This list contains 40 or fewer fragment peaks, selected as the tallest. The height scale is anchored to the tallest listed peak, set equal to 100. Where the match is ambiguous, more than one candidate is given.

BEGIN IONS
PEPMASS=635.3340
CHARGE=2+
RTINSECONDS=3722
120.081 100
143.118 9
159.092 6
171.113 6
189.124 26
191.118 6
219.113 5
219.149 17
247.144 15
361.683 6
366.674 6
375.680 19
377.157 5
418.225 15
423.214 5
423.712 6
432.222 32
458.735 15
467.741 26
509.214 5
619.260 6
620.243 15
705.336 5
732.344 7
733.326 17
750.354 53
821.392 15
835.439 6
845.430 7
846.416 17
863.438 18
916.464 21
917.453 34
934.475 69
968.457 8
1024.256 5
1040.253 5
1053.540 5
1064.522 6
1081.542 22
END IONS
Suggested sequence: QAGHGGEIIAFVA - 0.90
Modifications: none
Precursor error: +1.7 ppm
Share of listed intensity explained: 87%
Bonds covered: 4 of 12
Protein match: Small ribosomal subunit protein uS8 (rpsH, A0A2K8UDU6)
Protein positions: 119-131
Taxon: Candidatus Thiodictyon
Neutral mass: 1268.653 Da
Peak assignments: 120.08 [immonium F], 171.11 [y2-H2O+], 189.12 [y2+], 191.12 [internal AF-CO], 219.11 [internal AF], 219.15 [internal FV-CO], 247.14 [internal FV], 366.67 [b8-H2O++], 375.68 [b8++], 377.16 [b4-NH3+], 423.21 [b9-H2O++], 423.71 [b9-NH3++], 432.22 [b9++], 458.74 [b10-H2O++], 467.74 [b10++], 619.26 [b7-H2O+], 620.24 [b7-NH3+], 732.34 [b8-H2O+], 733.33 [b8-NH3+], 750.35 [b8+], 835.44 [a9+], 845.43 [b9-H2O+], 846.42 [b9-NH3+], 863.44 [b9+], 916.46 [b10-H2O+], 917.45 [b10-NH3+], 934.48 [b10+], 1064.52 [b11-NH3+], 1081.54 [b11+]

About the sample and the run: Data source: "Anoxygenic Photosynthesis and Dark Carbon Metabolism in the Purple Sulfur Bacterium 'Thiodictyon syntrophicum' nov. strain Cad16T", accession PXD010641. The sample was prepared from Candidatus Thiodictyon syntrophicum str. Cad16. Recorded for this sample: strain: Cad16T; genome: GCA_002813775.1; material: cells from in situ dialysis bag culture; medium: autotrophic Pfennig's medium II; setting: Lake Cadagno chemocline, in situ. Proteolytic enzyme: trypsin. MS instrument: Q Exactive | fragmentation: HCD.